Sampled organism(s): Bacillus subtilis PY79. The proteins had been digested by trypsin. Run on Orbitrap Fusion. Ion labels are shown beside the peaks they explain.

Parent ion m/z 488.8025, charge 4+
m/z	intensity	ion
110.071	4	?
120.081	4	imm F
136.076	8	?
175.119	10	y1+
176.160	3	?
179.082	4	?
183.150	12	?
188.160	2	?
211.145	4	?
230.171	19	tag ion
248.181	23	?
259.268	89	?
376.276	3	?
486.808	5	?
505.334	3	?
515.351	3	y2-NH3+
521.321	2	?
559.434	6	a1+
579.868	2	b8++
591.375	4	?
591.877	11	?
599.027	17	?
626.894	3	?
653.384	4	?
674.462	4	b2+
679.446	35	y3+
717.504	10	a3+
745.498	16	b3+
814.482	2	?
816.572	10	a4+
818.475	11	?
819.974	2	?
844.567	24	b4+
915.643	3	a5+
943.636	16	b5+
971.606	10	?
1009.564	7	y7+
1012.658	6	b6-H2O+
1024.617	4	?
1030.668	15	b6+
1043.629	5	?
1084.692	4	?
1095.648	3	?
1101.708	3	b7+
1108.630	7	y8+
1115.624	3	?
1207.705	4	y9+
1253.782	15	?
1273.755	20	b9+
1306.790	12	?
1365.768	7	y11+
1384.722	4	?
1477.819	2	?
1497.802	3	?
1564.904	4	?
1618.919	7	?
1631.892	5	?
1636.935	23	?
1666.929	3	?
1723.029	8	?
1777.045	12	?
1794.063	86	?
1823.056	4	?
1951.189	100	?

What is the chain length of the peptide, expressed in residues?
Peptide length = 12 residues.

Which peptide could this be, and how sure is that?
[TMT6plex]-K[TMT6plex]SAVVSAGDFK[TMT6plex]R 99%

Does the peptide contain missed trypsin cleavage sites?
After K1 and K11; 2 in total.

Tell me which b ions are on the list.
b2, b3, b4, b5, b6, b7, b8 and b9.

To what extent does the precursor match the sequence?
The error is -0.7 ppm, given a calculated m/z of 488.8029.

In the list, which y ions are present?
y1, y3, y7, y8, y9 and y11.